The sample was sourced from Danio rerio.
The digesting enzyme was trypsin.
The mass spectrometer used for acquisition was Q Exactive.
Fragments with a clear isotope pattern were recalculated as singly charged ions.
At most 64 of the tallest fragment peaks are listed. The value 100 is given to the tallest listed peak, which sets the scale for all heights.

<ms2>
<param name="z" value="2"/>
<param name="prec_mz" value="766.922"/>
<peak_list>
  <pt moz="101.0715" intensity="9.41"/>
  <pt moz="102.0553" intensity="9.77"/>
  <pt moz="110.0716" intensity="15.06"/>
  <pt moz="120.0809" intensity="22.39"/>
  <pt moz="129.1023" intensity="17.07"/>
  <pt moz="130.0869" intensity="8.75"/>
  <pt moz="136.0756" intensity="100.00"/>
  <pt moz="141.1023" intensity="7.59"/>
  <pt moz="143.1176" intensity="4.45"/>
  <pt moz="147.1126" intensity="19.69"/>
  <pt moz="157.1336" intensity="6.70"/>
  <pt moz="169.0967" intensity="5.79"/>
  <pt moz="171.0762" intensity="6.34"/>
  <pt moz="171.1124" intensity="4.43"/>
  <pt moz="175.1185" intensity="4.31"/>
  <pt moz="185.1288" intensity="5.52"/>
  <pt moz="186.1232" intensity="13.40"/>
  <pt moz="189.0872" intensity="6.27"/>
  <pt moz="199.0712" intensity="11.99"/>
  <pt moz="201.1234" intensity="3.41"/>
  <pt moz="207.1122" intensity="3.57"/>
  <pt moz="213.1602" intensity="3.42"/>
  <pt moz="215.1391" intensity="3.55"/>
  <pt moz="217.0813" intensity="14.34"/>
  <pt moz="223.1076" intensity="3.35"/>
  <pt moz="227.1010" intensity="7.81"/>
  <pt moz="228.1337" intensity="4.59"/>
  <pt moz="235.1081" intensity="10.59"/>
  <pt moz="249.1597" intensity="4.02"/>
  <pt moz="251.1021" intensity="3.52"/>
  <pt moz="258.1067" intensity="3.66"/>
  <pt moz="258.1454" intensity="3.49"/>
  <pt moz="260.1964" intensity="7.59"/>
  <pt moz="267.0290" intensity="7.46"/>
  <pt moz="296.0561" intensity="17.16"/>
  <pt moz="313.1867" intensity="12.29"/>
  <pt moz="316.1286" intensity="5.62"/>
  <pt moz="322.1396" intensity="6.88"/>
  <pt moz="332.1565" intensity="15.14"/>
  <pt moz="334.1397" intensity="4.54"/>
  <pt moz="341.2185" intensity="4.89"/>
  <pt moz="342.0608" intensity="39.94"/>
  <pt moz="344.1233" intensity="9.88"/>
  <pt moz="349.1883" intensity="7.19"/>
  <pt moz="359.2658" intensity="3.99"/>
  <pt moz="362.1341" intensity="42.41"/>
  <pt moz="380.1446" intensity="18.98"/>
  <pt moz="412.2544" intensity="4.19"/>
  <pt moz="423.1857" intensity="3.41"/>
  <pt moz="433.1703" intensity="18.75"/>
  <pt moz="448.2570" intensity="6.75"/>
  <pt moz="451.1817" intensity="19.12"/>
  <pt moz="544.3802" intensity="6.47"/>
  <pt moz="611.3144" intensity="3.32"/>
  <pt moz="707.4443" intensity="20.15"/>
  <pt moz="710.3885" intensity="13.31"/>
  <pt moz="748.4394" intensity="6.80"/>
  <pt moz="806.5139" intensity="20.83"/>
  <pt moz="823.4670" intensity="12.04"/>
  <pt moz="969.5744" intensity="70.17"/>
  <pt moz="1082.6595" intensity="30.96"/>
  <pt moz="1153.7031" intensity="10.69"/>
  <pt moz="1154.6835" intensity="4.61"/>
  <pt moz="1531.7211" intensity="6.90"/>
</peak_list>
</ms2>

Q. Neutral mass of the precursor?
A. Neutral mass: 1531.829 Da; formula: (m/z − 1.00728) × 2.

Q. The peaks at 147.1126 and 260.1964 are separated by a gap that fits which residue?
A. The difference is 113.0838, which corresponds to leucine or isoleucine (L/I), residue mass 113.0841.

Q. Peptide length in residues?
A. The peptide is 12 residues long.

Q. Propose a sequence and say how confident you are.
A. ESYAIYVYK[+57.0215]VLK
Est. probability: 90%

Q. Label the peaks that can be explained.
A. immonium Y at 136.0756 | y7 at 969.5744 | b3-H2O at 362.1341 | y8 at 1082.6595 | y6 at 806.5139 | y5 at 707.4443 | y1 at 147.1126 | b4 at 451.1817 | b3 at 380.1446 | b4-H2O at 433.1703 | y1-H2O at 129.1023 | b2 at 217.0813 | b2-H2O at 199.0712 | y9 at 1153.7031 | int. YA at 235.1081 | a1 at 102.0553 | y1-NH3 at 130.0869 | y2 at 260.1964 | int. YK[+57.0215] at 349.1883 | int. SYA at 322.1396 | int. VYK[+57.0215] at 448.2570 | int. AI-CO at 157.1336 | y4 at 544.3802 | a2 at 189.0872 | int. AI at 185.1288 | y3 at 359.2658 | int. YA-CO at 207.1122 | int. SY at 251.1021 | int. VL at 213.1602 | a4 at 423.1857 | int. SY-CO at 223.1076 | int. YVYK[+57.0215] at 611.3144

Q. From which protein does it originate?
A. Histone H2B 3 (hist2h2l, Q6PC60), residues 36 to 47 (shared; other genes: 16).